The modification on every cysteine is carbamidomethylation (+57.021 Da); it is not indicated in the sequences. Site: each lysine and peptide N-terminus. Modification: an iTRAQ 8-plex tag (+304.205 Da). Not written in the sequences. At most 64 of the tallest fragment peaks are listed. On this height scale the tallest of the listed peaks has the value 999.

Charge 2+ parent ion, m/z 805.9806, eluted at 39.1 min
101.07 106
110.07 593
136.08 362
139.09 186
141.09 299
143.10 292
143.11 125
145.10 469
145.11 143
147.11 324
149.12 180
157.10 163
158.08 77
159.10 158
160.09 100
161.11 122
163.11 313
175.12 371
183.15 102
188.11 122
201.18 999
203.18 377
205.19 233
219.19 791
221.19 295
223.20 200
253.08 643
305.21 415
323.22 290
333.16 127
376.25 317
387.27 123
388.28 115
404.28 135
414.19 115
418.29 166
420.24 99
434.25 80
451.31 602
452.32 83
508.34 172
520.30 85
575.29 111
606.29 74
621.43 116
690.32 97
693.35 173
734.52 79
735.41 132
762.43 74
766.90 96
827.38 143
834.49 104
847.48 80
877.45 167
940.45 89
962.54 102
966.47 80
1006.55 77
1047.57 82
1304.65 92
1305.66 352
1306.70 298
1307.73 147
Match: AGSIEDIGLK, 0.80; else none of these, 0.20
Precursor neutral mass: 1609.947 Da
Fragment annotation: 451.31 is y1 | 621.43 is y3 | 376.25 is b1 | 520.30 is b3 | 762.43 is b5 | 877.45 is b6 | 1047.57 is b8

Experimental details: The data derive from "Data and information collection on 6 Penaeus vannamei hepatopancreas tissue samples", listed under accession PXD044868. This one is from Penaeus vannamei. The sample: material: hepatopancreas; treatment: white spot syndrome virus infection; time: 12 h post infection. Digestion of the proteins employed trypsin. Instrument | Q Exactive HF.